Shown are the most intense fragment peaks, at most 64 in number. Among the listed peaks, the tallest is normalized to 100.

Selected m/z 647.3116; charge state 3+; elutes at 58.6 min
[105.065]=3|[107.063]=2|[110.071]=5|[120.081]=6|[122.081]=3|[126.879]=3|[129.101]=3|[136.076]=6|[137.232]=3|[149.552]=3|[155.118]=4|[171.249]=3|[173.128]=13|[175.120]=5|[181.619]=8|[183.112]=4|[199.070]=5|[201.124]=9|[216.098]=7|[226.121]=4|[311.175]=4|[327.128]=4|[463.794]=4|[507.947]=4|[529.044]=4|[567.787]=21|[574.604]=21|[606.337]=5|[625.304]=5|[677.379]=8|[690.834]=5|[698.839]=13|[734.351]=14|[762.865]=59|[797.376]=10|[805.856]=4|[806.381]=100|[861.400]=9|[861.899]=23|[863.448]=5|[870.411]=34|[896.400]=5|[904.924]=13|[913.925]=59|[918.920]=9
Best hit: LSQSGAFDRDGEANVFAR [0.99]
PTMs: none
Chemical formula: C82H126N26O29
Monoisotopic mass: 1938.9184 Da
Explained intensity: 79%
Cleavages seen: 11 of 17
Measured neutral mass: 1938.913 Da
Order not fixed by the main ion series: Q3-S4, R9-D10, G11-E12, N14-A17
Fragment matches:
  120.081 imm F
  173.128 a2
  175.120 y1
  183.112 b2-18
  201.124 b2
  216.098 internal SQ
  311.175 b3-18
  567.787 y10^2
  606.337 y5
  625.304 y11^2
  677.379 y6
  698.839 y12^2
  734.351 y13^2
  762.865 y14^2
  797.376 y15-18^2
  806.381 b8
  861.400 y16-18^2
  861.899 y16-17^2
  863.448 y8
  870.411 y16^2
  904.924 y17-18^2
  913.925 y17^2

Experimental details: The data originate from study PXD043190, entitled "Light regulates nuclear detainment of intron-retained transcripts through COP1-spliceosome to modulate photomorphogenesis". Organism: Arabidopsis thaliana. Sample conditions: genotype: DCS3 overexpression (HA tag); treatment: immunoprecipitation bait DCS3 (HA tag). The peptides come from proteins digested with trypsin. Instrument = Orbitrap Fusion; fragmentation = HCD.